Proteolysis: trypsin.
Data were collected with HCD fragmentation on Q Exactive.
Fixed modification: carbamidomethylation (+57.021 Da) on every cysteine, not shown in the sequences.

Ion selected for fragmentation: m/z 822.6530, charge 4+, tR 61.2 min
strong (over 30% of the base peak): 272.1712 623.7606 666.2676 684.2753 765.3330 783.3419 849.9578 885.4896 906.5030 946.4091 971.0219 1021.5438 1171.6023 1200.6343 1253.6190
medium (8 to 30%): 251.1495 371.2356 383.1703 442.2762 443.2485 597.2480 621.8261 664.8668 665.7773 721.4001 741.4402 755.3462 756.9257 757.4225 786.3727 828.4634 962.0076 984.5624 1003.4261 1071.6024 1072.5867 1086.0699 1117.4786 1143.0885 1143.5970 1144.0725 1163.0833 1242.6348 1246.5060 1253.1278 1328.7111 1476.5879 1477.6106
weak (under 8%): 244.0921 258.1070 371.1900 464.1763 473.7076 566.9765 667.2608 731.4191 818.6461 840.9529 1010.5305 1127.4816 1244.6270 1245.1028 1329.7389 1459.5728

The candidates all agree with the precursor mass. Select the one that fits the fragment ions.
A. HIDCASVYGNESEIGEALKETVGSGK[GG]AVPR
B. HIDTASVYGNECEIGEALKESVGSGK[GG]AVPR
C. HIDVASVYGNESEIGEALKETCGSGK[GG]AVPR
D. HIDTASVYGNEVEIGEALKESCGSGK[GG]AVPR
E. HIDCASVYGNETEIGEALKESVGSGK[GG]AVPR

E; HIDCASVYGNETEIGEALKESVGSGK[GG]AVPR.

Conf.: near certain, 99%
Explained peaks: y2 (272.17), y3 (371.24), y4 (442.28), y6 (741.44), y7 (828.46), y8 (885.49), y8²⁺ (443.25), y9 (984.56), y10 (1071.60), y11 (1200.63), y12 (1328.71), y12²⁺ (664.87), y13²⁺ (721.40), y14²⁺ (756.93), y16²⁺ (849.96), y16³⁺ (566.98), y17²⁺ (906.50), y18²⁺ (971.02), y19²⁺ (1021.54), y20²⁺ (1086.07), y21²⁺ (1143.09), y22²⁺ (1171.60), y23²⁺ (1253.13), b2 (251.15), b5 (597.25), b6 (684.28), b7 (783.34), b8 (946.41), b8²⁺ (473.71), b9 (1003.43), b10 (1117.48), b11 (1246.51), b11²⁺ (623.76), b13 (1476.59), y16-H2O²⁺ (840.95), y18-H2O²⁺ (962.01), y22-NH3²⁺ (1163.08), y23-NH3²⁺ (1244.63), b6-H2O (666.27), b7-H2O (765.33), b7-H2O²⁺ (383.17), b12-NH3²⁺ (665.78), b13-NH3 (1459.57), a7 (755.35), int. NE (244.09), int. GEA (258.11), int. IGEA (371.19), int. YGNE (464.18), y14²⁺+i (757.42), y21²⁺+i (1143.60), y23²⁺+i (1253.62)